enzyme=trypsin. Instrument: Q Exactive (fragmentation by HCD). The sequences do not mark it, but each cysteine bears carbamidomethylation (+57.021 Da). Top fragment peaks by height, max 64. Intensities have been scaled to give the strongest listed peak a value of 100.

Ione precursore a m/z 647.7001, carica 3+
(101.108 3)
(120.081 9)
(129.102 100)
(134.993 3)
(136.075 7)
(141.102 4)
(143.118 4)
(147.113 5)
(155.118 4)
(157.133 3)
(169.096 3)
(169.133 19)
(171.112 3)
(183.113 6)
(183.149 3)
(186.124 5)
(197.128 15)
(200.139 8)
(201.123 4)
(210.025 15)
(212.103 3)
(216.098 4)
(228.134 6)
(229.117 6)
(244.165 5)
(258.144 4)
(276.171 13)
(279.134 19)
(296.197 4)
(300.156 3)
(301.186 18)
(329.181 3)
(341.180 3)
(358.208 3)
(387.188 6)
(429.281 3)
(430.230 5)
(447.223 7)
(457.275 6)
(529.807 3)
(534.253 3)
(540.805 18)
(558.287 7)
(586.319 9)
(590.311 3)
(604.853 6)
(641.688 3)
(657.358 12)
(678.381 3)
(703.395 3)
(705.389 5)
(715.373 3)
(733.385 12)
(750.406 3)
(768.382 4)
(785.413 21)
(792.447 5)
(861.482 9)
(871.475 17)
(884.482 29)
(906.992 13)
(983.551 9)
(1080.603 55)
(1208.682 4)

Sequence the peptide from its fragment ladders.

The precursor ion (m/z 647.7001, charge 3+) has a neutral mass of 1940.078 Da.

y series, C-terminal end first, starting from the mass of water plus a proton (19.018):
y1 147.113: +128.095 = K
y2 244.165: +97.052 = P
y3 301.186: +57.021 = G
y4 430.230: +129.044 = E
y5 558.287: +128.057 = Q
y6 657.358: +99.071 = V
y7 785.413: +128.055 = Q
y8 884.482: +99.069 = V
y9 983.551: +99.069 = V
y10 1080.603: +97.052 = P
Subtract the last y ion from the whole peptide (MH+): 860.48 = an open gap

The b series is read from the N-terminus and starts from a proton (1.007):
b2 200.139: +199.132 = maybe A + K; order not shown
b4 358.208: +158.069 = maybe A + S, or G + T; order not shown
b5 457.275: +99.067 = V
b6 586.319: +129.044 = E
b7 733.385: +147.066 = F
b8 861.482: +128.097 = K

Combined: (199.132 Da)(158.069 Da)VEFKPVVQVQEGPK. These steps give only the mass of each gap.

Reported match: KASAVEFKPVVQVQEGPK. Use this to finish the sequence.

199.132 Da is KA, whose residues add up to 199.132.
158.069 Da is SA, whose residues add up to 158.069.
Whole peptide: calculated 1940.073 Da, measured 1940.078.

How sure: secure
Peak labels:
101.108 → a1+
120.081 → immonium F
129.102 → y1-H2O+
143.118 → internal-AV-CO
147.113 → y1+
169.133 → internal-PV-CO
171.112 → internal-AV
183.113 → b2-NH3+
197.128 → internal-PV
200.139 → b2+
201.123 → internal-VE-CO
228.134 → internal-VQ
229.117 → internal-VE
244.165 → y2+
258.144 → internal-SAV
276.171 → internal-FK
296.197 → internal-PVV
300.156 → internal-AVE
301.186 → y3+
329.181 → y6++
341.180 → b4-NH3+
358.208 → b4+
387.188 → internal-SAVE
429.281 → a5+
430.230 → y4+
447.223 → internal-AVEF
457.275 → b5+
540.805 → y10++
558.287 → y5+
586.319 → b6+
604.853 → y11++
641.688 → parent-H2O+++
657.358 → y6+
678.381 → y12++
705.389 → a7+
715.373 → b7-H2O+
733.385 → b7+
768.382 → y7-NH3+
785.413 → y7+
792.447 → y14++
861.482 → b8+
871.475 → y16++
884.482 → y8+
906.992 → y17++
983.551 → y9+
1080.603 → y10+